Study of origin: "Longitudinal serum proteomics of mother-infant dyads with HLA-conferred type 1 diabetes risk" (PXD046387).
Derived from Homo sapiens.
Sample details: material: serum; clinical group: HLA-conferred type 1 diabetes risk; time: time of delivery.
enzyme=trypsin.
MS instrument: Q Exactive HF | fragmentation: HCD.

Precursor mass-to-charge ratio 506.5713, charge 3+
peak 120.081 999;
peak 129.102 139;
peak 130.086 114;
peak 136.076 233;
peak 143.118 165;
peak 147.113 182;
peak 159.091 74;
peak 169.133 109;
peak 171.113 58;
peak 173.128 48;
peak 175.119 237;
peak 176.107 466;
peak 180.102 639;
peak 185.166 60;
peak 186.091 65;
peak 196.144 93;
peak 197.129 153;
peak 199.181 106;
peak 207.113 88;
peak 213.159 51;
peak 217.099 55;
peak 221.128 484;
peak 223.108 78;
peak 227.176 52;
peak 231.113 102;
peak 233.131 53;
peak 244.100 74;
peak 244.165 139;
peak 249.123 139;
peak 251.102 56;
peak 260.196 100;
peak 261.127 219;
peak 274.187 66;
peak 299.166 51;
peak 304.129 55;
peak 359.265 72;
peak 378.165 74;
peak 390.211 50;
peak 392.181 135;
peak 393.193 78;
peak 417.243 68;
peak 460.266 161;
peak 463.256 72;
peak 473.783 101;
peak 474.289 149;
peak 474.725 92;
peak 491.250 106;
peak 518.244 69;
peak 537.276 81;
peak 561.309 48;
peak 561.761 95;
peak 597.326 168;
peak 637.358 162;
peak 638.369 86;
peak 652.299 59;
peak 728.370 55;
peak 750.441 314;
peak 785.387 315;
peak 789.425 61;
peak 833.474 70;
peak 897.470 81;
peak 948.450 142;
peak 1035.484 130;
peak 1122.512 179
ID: FTFSSYGMHWVR (0.99)
Mods: none; Chemical formula: C72H96N18O17S; Calculated monoisotopic mass: 1516.6922 Da; Precursor mass error: -0.1 ppm; Backbone bonds with an ion: 10 of 11; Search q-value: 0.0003; Measured neutral mass: 1516.692 Da; Cleavage: one end was not made by the enzyme
Annotation:
  175.119 y1+
  274.187 y2+
  460.266 y3+
  597.326 y4+
  299.166 y4++
  728.370 y5+
  785.387 y6+
  393.193 y6++
  948.450 y7+
  474.725 y7++
  1035.484 y8+
  518.244 y8++
  1122.512 y9+
  561.761 y9++
  249.123 b2+
  231.113 b2-H2O+
  221.128 a2+
  223.108 SY-CO internal
  251.102 SY internal
  120.081 imm. F
  136.076 imm. Y
  159.091 imm. W